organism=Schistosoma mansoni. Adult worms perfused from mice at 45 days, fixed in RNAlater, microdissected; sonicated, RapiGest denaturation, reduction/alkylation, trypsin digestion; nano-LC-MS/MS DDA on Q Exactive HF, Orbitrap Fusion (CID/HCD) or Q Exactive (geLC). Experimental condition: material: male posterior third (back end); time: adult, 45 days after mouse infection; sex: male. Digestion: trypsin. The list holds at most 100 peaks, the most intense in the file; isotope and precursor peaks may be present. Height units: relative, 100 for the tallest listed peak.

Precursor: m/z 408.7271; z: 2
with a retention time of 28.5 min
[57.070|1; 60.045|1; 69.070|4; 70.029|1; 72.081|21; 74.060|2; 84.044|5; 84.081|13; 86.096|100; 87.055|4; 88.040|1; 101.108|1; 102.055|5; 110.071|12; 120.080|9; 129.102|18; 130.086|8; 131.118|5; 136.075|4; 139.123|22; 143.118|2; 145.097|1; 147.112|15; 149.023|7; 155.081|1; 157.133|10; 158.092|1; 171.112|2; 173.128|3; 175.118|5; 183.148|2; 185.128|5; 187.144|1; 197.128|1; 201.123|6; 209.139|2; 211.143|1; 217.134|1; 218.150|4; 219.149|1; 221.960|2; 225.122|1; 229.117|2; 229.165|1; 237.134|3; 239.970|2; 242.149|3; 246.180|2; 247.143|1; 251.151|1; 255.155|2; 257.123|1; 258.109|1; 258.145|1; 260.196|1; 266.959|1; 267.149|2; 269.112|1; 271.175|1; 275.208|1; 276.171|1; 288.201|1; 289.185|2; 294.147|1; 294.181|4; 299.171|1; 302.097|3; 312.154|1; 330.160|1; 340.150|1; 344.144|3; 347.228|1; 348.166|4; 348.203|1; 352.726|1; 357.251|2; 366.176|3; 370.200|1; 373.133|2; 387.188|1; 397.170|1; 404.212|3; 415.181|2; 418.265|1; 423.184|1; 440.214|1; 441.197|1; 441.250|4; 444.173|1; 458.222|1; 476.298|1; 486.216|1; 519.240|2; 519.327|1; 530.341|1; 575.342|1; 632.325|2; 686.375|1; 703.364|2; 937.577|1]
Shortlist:
#1 IALDDAAK (confident)
Explained intensity: 52%
Bonds covered: 7 of 7
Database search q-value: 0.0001
Protein's organism: Schistosoma mansoni
Precursor neutral mass: 815.440 Da
Order not fixed by the main ion series: none
Peak labels: y1 (147.112); y2 (218.150); y3 (289.185); y4 (404.212); y5 (519.240); y6 (632.325); y7 (703.364); b2 (185.128); y1-18 (129.102); y1-17 (130.086); y2-17 (201.123); y3-18 (271.175); y4-17 (387.188); a2 (157.133); internal-LD (229.117); internal-DAA (258.109); internal-DDA (302.097); internal-LDD (344.144); internal-DDAA (373.133); internal-ALDD (415.181); imm K-17 (84.081); imm L/I (86.096); imm D (88.040); imm K (101.108)